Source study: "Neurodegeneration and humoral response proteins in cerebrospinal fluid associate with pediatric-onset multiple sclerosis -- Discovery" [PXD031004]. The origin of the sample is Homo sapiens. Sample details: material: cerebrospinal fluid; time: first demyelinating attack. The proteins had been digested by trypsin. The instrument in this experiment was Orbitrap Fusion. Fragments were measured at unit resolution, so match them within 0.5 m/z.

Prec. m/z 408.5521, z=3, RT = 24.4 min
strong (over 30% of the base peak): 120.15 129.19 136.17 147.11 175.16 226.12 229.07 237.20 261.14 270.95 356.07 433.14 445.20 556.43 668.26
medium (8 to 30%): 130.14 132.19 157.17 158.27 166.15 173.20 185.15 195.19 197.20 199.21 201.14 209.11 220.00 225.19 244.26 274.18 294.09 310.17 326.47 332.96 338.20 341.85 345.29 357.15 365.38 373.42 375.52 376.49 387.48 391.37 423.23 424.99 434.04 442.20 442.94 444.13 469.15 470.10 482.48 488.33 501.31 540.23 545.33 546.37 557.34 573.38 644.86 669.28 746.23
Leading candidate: KPFDYQALNK (prob. 0.98)
PTMs: none
Intensity explained: 20%
Cleavages seen: 6 of 9
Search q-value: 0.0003
Taxon: Homo sapiens
Neutral mass: 1222.634 Da
Stretches of unproven order: K1-P2, F3-D4, A7-L8
What each peak is: immonium F = 120.15 | immonium Y = 136.17 | y1 = 147.11 | b2-NH3 = 209.11 | b2 = 226.12 | y2 = 261.14 | y4 = 445.20 | b8 2+ = 482.48 | b4 = 488.33 | y5 = 573.38